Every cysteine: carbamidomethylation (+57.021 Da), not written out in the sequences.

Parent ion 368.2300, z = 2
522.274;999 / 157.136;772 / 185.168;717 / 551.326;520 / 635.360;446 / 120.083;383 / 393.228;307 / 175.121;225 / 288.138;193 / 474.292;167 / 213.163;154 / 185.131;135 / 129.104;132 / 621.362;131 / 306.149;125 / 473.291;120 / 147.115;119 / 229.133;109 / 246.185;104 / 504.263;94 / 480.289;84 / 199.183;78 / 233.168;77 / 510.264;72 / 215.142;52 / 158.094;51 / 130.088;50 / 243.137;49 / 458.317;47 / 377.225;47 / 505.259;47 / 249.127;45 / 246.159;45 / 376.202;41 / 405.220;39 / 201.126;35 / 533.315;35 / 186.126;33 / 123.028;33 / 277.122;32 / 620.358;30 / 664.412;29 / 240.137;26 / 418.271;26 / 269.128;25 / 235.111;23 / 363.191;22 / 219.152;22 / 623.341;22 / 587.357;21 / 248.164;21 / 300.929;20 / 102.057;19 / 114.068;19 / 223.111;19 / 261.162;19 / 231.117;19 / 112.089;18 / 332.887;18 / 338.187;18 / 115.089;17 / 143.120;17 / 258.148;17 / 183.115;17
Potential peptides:
1) AIASFVK, 98%
Chemical formula: C35H58N8O9
Intensity explained: 37%
Backbone bonds with an ion: 5 of 6
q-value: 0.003
Assigned peaks:
- 120.083: imm F
- 129.104: y1-H2O
- 130.088: y1-NH3
- 147.115: y1
- 157.136: a2
- 185.131: b2
- 246.185: y2
- 288.138: internal-ASF-H2O
- 306.149: internal-ASF
- 405.220: internal-ASFV
- 480.289: y4
- 533.315: y5-H2O
- 551.326: y5
- 664.412: y6

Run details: Experimental condition: material: bacterial cells; medium: meat simulation medium; time: exponential growth phase. enzyme=trypsin. Note that the data were acquired on Q Exactive HF-X with HCD fragmentation.